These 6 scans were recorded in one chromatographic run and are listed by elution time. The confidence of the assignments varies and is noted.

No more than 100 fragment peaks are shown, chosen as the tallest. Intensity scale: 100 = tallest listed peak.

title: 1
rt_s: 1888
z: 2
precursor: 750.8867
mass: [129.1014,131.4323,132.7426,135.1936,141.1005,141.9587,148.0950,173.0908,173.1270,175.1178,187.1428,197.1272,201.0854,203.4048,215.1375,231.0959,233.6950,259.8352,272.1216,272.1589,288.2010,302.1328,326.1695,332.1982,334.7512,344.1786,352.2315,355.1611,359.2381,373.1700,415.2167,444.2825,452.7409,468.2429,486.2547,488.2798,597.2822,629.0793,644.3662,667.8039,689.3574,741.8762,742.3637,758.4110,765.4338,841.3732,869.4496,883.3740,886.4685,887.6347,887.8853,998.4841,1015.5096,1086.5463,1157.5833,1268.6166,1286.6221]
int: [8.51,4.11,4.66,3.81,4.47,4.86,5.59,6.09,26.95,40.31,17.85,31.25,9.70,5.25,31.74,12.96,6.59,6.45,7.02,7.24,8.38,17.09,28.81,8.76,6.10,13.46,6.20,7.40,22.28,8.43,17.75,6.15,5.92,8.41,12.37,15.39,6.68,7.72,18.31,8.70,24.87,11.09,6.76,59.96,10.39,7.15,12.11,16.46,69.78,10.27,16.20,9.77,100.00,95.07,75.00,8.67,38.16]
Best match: LTEAAEQNK(fo)EAIR
Reliability: fairly high, 90%
Share of listed intensity explained: 78%
Taxon: Homo sapiens
Precursor neutral mass: 1499.759 Da
Fragment ions:
internal-EA-CO: 173.0908
y1: 175.1178
a2: 187.1428
b2-H2O: 197.1272
internal-EA: 201.0854
b2: 215.1375
internal-TE: 231.0959
internal-EAA: 272.1216
y2: 288.2010
internal-TEA: 302.1328
b3-H2O: 326.1695
b3: 344.1786
y3: 359.2381
internal-TEAA: 373.1700
b4: 415.2167
b5-H2O: 468.2429
b5: 486.2547
y4: 488.2798
b6-H2O: 597.2822
y5: 644.3662
prec-H2O^2+: 741.8762
prec-NH3^2+: 742.3637
y6: 758.4110
y7-NH3: 869.4496
y7: 886.4685
y8-NH3: 998.4841
y8: 1015.5096
y9: 1086.5463
y10: 1157.5833
y11-H2O: 1268.6166
y11: 1286.6221

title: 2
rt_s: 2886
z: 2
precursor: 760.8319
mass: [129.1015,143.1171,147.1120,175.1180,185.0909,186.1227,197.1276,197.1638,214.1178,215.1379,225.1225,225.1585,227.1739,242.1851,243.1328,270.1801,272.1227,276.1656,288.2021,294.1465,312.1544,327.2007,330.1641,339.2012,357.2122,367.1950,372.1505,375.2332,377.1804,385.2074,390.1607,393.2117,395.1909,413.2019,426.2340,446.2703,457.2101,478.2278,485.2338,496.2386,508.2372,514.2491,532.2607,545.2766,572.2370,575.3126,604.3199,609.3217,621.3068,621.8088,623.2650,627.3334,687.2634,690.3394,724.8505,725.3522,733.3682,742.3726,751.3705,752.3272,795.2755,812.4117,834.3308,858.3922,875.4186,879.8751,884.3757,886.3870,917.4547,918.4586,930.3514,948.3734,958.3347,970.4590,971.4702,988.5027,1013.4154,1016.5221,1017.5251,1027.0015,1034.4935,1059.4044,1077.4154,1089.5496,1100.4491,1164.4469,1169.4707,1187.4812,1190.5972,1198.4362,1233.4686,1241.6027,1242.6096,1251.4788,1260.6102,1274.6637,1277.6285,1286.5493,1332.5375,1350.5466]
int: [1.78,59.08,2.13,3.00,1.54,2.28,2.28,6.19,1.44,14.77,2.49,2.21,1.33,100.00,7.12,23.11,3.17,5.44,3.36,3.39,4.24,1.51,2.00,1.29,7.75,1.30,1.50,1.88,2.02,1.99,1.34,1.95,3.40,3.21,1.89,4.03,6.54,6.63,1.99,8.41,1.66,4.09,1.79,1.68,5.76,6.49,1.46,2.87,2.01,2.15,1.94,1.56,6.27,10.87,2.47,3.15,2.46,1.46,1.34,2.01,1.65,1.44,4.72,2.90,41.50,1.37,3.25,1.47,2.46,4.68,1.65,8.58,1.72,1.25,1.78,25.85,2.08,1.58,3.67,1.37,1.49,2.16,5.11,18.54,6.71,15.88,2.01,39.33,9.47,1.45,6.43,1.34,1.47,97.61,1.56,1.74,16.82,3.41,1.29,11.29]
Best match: (cam)-LVSSENFDDYM(ox)K
Reliability: fairly high, 85%
Share of listed intensity explained: 59%
Precursor neutral mass: 1519.649 Da
Fragment ions:
y1-H2O: 129.1015
a1: 143.1171
y1: 147.1120
a2: 242.1851
b2: 270.1801
y2: 294.1465
b3-H2O: 339.2012
b3: 357.2122
y3-CH4SO: 393.2117
b4-H2O: 426.2340
y3: 457.2101
y4-CH4SO: 508.2372
y4: 572.2370
y5-CH4SO: 623.2650
y5: 687.2634
y6: 834.3308
y7-CH4SO: 884.3757
y7: 948.3734
y8-CH4SO: 1013.4154
y8-H2O: 1059.4044
y8: 1077.4154
y9-CH4SO: 1100.4491
y9: 1164.4469
y10-CH4SO: 1187.4812
y10-H2O: 1233.4686
y10: 1251.4788
y11-CH4SO: 1286.5493
y11-H2O: 1332.5375
y11: 1350.5466

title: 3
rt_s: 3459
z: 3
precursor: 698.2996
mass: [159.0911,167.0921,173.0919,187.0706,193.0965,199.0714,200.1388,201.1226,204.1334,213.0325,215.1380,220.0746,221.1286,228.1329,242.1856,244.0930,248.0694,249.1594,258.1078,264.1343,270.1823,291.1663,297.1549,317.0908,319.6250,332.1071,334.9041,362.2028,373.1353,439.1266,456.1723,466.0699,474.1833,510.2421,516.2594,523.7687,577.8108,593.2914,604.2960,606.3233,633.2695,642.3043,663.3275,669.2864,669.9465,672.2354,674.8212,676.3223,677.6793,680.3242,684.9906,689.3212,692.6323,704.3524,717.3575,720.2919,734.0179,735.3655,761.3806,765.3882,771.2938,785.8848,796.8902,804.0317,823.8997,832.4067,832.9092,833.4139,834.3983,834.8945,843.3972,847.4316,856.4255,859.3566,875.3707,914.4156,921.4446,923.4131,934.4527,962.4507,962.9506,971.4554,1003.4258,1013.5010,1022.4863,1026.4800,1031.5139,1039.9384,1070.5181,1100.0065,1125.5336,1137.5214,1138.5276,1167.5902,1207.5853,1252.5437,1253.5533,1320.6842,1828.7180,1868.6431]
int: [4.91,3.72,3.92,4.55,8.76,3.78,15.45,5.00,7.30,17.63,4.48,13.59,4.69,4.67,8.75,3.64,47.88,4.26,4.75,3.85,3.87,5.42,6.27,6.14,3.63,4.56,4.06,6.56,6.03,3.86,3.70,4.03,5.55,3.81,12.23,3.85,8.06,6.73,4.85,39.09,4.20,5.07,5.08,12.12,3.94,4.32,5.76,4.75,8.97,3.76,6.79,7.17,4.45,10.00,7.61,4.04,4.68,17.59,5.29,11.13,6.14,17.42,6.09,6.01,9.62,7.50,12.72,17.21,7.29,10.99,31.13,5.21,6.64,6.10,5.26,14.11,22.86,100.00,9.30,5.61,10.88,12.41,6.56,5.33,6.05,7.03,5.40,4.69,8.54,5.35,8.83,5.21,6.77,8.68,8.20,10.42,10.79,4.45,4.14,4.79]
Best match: SC(cam)C(cam)DYSLHVDISEWHK(cam)
Reliability: low, 40%
Could also be: SC(cam)C(cam)DYSLHVDISEWH(cam)K, very low, 30%
The peaks do not settle the modification site.
Precursor neutral mass: 2091.877 Da
Fragment ions for the leading candidate:
imm. W: 159.0911
y1: 204.1334
a2: 220.0746
b2: 248.0694
internal-C(cam)DY: 439.1266
y3-NH3: 510.2421
y9^2+: 604.2960
y15^3+: 669.2864
y11^2+: 704.3524
y12^2+: 785.8848
y13-H2O^2+: 834.3983
y13-H2O^2+ isotope: 834.8945
y13^2+: 843.3972
y6: 856.4255
y14-H2O^2+: 914.4156
y14^2+: 923.4131
y7: 971.4554
y15^2+: 1003.4258
y8: 1070.5181
y9: 1207.5853

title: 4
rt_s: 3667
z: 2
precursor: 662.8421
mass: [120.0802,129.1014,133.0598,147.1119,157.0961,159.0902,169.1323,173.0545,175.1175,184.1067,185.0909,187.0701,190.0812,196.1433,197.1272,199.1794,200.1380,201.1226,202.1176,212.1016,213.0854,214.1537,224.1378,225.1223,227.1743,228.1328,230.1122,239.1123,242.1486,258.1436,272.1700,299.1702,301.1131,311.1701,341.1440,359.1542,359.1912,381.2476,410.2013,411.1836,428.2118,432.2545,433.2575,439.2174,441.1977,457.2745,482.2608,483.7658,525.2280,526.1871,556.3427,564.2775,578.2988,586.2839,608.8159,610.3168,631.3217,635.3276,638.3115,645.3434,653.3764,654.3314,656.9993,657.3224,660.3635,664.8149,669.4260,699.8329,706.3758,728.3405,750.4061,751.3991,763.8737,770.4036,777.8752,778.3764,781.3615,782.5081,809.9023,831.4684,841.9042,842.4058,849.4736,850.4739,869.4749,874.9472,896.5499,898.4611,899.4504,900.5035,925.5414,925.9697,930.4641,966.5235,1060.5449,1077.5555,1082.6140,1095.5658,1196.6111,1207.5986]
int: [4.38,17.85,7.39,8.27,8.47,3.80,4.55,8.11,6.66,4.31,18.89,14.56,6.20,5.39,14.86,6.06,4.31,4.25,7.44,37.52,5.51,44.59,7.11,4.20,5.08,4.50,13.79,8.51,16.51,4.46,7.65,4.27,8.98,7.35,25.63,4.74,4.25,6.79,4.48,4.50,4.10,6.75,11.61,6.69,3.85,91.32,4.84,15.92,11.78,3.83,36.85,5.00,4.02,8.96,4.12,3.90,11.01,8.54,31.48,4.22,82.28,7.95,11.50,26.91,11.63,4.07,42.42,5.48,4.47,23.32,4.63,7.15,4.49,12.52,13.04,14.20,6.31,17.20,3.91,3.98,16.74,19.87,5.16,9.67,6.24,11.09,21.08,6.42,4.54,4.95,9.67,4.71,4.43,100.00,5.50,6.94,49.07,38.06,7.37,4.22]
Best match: (cam)-ATEPVIAFYEK
Reliability: medium, 80%
Precursor neutral mass: 1323.670 Da
Fragment ions:
imm. F: 120.0802
y1-H2O: 129.1014
y1: 147.1119
a2: 202.1176
b2-H2O: 212.1016
b2: 230.1122
y2-H2O: 258.1436
b3-H2O: 341.1440
b3: 359.1542
internal-PVIA: 381.2476
y3: 439.2174
y8^2+: 483.7658
y4: 586.2839
prec-NH3^2+: 654.3314
y5: 657.3224
y6: 770.4036
y7: 869.4749
y8: 966.5235
y9-H2O: 1077.5555
y9: 1095.5658
y10: 1196.6111

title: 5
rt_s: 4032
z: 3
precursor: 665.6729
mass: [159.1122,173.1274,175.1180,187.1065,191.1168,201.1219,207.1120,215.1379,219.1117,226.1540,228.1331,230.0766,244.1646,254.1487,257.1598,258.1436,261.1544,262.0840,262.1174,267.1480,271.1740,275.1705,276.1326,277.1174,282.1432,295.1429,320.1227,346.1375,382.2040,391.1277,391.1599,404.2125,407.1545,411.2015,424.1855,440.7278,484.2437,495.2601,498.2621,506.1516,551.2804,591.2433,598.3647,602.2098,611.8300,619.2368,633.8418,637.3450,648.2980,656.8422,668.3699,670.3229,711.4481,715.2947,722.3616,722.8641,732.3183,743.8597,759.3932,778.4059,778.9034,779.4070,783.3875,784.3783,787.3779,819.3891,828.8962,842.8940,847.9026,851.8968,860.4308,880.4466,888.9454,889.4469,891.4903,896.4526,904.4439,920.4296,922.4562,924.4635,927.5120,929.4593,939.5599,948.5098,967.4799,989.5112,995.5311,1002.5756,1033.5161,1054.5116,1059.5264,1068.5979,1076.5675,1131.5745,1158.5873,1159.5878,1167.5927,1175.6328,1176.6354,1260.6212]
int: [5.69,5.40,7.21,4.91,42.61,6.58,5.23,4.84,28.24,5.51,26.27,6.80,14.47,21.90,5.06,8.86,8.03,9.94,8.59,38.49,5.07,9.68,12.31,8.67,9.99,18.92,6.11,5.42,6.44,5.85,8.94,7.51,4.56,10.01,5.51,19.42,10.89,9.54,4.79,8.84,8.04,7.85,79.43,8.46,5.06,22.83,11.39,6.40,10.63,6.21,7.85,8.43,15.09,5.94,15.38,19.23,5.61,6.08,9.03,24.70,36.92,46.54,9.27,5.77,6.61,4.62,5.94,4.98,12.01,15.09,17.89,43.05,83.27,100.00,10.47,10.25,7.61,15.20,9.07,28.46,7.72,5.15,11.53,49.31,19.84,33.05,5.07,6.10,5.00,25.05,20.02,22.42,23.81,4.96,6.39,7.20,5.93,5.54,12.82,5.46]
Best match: FAGYIEK(fo)VHYLEQQNK
Reliability: fairly high, 90%
Share of listed intensity explained: 34%
Taxon: Homo sapiens
Precursor neutral mass: 1993.997 Da
Fragment ions:
a2: 191.1168
b2: 219.1117
y2: 261.1544
b3: 276.1326
y11^2+: 722.3616
y11^2+ isotope: 722.8641
y6: 759.3932
y12^2+: 778.9034
y12^2+ isotope: 779.4070
y13^2+: 860.4308
y14^2+: 888.9454
y14^2+ isotope: 889.4469
y7-H2O: 904.4439
y7: 922.4562
y15^2+: 924.4635
y8: 1059.5264
y9: 1158.5873
y9 isotope: 1159.5878

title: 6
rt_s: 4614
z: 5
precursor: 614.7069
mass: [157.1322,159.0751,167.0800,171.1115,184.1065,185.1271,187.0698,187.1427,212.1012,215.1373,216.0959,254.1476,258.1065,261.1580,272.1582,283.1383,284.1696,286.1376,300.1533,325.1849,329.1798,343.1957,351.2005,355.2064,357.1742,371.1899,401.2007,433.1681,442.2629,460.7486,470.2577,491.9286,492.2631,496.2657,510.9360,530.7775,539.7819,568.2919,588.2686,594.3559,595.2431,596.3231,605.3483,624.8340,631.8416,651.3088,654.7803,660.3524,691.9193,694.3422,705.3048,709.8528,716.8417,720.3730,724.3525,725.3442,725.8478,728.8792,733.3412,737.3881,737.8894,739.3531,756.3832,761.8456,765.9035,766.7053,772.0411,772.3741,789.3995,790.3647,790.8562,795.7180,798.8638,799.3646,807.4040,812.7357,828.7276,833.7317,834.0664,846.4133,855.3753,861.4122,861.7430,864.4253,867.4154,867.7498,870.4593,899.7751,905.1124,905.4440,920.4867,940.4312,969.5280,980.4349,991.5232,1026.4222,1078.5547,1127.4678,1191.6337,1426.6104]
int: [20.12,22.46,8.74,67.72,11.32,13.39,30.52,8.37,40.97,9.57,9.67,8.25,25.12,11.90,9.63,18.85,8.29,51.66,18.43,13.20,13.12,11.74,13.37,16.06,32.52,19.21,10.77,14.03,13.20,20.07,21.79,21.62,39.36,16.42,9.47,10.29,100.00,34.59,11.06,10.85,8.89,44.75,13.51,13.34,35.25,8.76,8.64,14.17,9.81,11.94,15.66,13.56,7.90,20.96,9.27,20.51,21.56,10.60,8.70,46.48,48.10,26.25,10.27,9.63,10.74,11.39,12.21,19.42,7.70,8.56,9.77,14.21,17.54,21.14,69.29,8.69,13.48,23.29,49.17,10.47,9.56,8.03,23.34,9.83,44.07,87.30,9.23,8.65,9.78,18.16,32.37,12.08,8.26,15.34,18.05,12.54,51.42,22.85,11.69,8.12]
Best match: VADALTNAVAH(cam)VDDM(ox)PNALSALSDLHAHK
Reliability: low, 45%
Could also be: VADALTNAVAHVD(cam)DM(ox)PNALSALSDLHAHK, very low, 10%; VADALTNAVAHVDD(cam)M(ox)PNALSALSDLHAHK, very low, 10%
The peaks do not settle the modification site.
Precursor neutral mass: 3068.498 Da
Fragment ions for the leading candidate:
internal-AL-CO: 157.1322
internal-SA: 159.0751
b2: 171.1115
internal-PN-CO: 184.1065
internal-AL: 185.1271
internal-AD: 187.0698
internal-LT-CO: 187.1427
internal-PN: 212.1012
internal-LT: 215.1373
internal-TN: 216.0959
internal-ALS-H2O: 254.1476
internal-ADA: 258.1065
internal-ALS: 272.1582
internal-PNA: 283.1383
y2: 284.1696
b3: 286.1376
internal-DAL: 300.1533
a4: 329.1798
internal-ALSA: 343.1957
y3: 355.2064
b4: 357.1742
internal-ADAL: 371.1899
internal-DALT: 401.2007
a5: 442.2629
y8^2+: 460.7486
b5: 470.2577
y14^3+: 491.9286
y4: 492.2631
y9^2+: 496.2657
y10-H2O^2+: 530.7775
y10^2+: 539.7819
y11^2+: 596.3231
y5: 605.3483
y12^2+: 631.8416
y6: 720.3730
b14^2+: 725.3442
b14^2+ isotope: 725.8478
y14-NH3^2+: 728.8792
y14^2+: 737.3881
y14^2+ isotope: 737.8894
b8-NH3: 739.3531
b8: 756.3832
y21^3+: 772.0411
y21^3+ isotope: 772.3741
y7-H2O: 789.3995
y22^3+: 795.7180
b15^2+: 798.8638
b15^2+ isotope: 799.3646
y7: 807.4040
y23^3+: 833.7317
y23^3+ isotope: 834.0664
y24^3+: 867.4154
y24^3+ isotope: 867.7498
y25^3+: 905.1124
y25^3+ isotope: 905.4440
y8: 920.4867
y9: 991.5232
y10: 1078.5547
y11: 1191.6337

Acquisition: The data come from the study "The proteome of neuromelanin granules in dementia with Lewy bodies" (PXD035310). The sample is from Homo sapiens. Proteins were digested with trypsin. Acquired on Orbitrap Fusion Lumos with HCD.